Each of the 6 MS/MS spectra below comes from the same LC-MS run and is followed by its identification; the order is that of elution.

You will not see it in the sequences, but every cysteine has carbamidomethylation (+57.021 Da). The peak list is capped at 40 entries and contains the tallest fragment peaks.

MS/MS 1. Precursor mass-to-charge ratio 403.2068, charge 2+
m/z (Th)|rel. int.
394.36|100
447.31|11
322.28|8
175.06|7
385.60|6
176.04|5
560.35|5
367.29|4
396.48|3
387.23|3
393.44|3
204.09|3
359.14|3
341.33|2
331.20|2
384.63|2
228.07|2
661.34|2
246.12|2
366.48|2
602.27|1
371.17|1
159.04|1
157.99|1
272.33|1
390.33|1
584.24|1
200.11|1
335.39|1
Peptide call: SGTLGADGK, almost certain
Backbone bonds with an ion: 3 of 8
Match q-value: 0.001
Organism: Acetobacterium wieringae
Assignments: 394.36 -> parent-18^2+; 447.31 -> y5; 560.35 -> y6; 204.09 -> y2; 359.14 -> b4; 602.27 -> b7

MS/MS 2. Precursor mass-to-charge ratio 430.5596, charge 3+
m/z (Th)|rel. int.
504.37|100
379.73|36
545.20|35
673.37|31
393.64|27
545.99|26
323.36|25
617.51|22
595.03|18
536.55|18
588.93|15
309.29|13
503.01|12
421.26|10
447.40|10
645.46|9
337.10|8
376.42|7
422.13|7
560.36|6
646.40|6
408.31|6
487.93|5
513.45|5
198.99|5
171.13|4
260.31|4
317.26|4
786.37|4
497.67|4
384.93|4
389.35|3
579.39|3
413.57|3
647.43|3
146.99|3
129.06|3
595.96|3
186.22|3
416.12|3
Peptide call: IGKDCVIGANSR, almost certain
Backbone bonds with an ion: 6 of 11
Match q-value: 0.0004
Organism: Acetobacterium wieringae
Assignments: 504.37 -> y5; 673.37 -> b6; 617.51 -> y6; 588.93 -> y11^2+; 309.29 -> y6^2+; 447.40 -> y4; 645.46 -> a6; 337.10 -> b6^2+; 376.42 -> y3; 560.36 -> y10^2+; 171.13 -> b2; 384.93 -> b7-18^2+

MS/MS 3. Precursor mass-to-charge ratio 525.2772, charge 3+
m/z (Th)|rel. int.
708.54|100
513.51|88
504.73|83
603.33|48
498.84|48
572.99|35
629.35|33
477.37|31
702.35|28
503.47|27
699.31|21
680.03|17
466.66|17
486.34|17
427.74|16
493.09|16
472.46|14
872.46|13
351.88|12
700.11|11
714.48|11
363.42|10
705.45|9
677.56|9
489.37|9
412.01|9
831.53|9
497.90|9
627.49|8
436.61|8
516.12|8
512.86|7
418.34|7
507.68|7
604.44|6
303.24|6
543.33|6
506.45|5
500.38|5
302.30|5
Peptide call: GTGTINKAEVNADGVK, almost certain
Backbone bonds with an ion: 12 of 15
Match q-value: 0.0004
Assignments: 708.54 -> y14^2+; 603.33 -> y6; 572.99 -> y11^2+; 629.35 -> y12^2+; 477.37 -> b10-18^2+; 702.35 -> y7; 680.03 -> y13^2+; 486.34 -> b10^2+; 427.74 -> b9-18^2+; 872.46 -> b9; 351.88 -> y7^2+; 714.48 -> b15^2+; 363.42 -> b8-18^2+; 705.45 -> b15-18^2+; 489.37 -> y5; 831.53 -> y8; 627.49 -> b13-18^2+; 436.61 -> b9^2+; 418.34 -> y4; 604.44 -> y6 13C; 303.24 -> y3; 543.33 -> b11^2+; 506.45 -> y15^3+; 302.30 -> y6^2+

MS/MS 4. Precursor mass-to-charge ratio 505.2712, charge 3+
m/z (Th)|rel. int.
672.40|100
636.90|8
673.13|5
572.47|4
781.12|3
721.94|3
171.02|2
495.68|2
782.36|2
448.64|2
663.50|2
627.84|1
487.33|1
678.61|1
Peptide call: AVAEFLAGHDKVEK, highly likely
Backbone bonds with an ion: 4 of 13
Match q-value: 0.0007
Organism: Anaerotignum neopropionicum
Assignments: 672.40 -> y12^2+; 636.90 -> y11^2+; 572.47 -> y10^2+; 721.94 -> y13^2+; 171.02 -> b2

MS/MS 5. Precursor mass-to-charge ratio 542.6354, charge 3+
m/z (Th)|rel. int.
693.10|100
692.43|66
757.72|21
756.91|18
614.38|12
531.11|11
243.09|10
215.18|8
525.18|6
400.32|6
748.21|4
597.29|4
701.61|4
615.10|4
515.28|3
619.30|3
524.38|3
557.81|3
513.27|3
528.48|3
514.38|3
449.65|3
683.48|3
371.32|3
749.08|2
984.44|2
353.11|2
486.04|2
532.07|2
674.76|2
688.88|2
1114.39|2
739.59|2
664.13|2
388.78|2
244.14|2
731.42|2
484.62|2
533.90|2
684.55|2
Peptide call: IEGVLHEFSTIPGVK, almost certain
Backbone bonds with an ion: 5 of 14
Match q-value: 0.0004
Organism: Acetobacterium wieringae
Assignments: 692.43 -> y13^2+; 756.91 -> y14^2+; 614.38 -> y6 or y11^2+; 243.09 -> b2; 215.18 -> a2; 400.32 -> y4; 597.29 -> y6-17; 701.61 -> y7; 513.27 -> y5

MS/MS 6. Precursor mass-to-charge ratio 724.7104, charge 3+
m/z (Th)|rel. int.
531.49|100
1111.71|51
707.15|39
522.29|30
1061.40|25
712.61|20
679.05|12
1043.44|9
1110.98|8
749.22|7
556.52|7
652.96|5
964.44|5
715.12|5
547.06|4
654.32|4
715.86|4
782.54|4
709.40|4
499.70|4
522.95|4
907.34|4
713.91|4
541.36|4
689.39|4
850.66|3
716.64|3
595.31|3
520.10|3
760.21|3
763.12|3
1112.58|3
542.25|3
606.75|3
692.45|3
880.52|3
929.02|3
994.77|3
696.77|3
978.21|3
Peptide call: AKIDLLTIDGAPGGTGM[Oxidation]SPWR, almost certain
Backbone bonds with an ion: 9 of 20
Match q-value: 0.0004
Assignments: 531.49 -> y10^2+; 1111.71 -> b11; 522.29 -> y10-18^2+; 1061.40 -> y10; 712.61 -> b15^2+; 1043.44 -> y10-18; 749.22 -> y6; 964.44 -> y9; 654.32 -> b6; 709.40 -> y14^2+; 907.34 -> y8; 541.36 -> b5; 595.31 -> y12^2+; 1112.58 -> b11 13C; 692.45 -> y5

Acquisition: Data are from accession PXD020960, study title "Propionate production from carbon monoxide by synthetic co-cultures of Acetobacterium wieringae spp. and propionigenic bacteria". The study covers Acetobacterium wieringae and Anaerotignum neopropionicum DSM 3847. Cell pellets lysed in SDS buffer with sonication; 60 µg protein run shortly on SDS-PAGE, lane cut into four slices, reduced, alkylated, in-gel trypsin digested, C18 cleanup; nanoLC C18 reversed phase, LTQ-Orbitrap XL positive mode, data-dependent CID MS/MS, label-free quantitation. Experimental condition: strain: Acetobacterium wieringae strain JM + Anaerotignum neopropionicum DSM 3847; material: cell pellet; treatment: carbon monoxide with 20 mM acetate; medium: basal medium with 1 mM formate, 0.1 g/L yeast extract, 20 mM acetate, CO/N2/CO2 (50:30:20) headspace; time: day 4; extract: SDS lysate, in-gel trypsin digest; fraction: gel slice 2. The proteins were cleaved with trypsin. Fragmentation mode: CID. MS2 resolution: low (0.5 m/z tolerance).